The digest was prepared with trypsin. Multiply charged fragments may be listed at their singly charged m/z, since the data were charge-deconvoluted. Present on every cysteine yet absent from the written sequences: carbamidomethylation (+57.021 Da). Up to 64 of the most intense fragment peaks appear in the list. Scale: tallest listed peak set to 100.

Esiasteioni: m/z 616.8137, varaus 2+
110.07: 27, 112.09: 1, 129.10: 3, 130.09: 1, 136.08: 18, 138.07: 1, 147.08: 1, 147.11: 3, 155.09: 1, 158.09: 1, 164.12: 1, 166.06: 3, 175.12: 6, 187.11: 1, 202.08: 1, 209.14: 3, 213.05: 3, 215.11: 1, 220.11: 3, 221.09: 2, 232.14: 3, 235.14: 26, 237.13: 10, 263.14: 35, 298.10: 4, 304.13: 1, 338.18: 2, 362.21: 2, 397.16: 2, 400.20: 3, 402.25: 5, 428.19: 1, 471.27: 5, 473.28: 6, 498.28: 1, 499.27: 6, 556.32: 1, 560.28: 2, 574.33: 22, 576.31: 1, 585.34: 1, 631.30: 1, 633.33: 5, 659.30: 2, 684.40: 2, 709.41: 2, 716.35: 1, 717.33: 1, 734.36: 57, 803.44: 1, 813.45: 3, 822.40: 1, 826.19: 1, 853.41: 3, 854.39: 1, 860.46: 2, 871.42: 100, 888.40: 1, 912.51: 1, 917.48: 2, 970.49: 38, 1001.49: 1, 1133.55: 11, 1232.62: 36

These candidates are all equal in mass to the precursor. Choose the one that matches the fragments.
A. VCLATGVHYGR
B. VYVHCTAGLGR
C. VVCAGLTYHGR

Option: B; peptide: VYVHCTAGLGR. Matched b and y ions stand at 4 for A, 15 for B and 4 for C.

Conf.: 99%
Fragment matches: 110.07 -> immonium H, 112.09 -> immonium R-NH3, 136.08 -> immonium Y, 158.09 -> y1-NH3, 175.12 -> y1, 209.14 -> int VH-CO, 215.11 -> y2-NH3, 232.14 -> y2, 235.14 -> a2, 237.13 -> int VH, 263.14 -> b2, 298.10 -> int HC, 362.21 -> b3, 397.16 -> int VHC, 400.20 -> int YVH, 402.25 -> y4, 471.27 -> a4, 473.28 -> y5, 499.27 -> b4, 556.32 -> y6-H2O, 574.33 -> y6, 631.30 -> a5, 659.30 -> b5, 716.35 -> y7-H2O, 717.33 -> y7-NH3, 734.36 -> y7, 853.41 -> y8-H2O, 854.39 -> y8-NH3, 871.42 -> y8, 888.40 -> b8, 970.49 -> y9, 1001.49 -> b9, 1133.55 -> y10, 1232.62 -> prec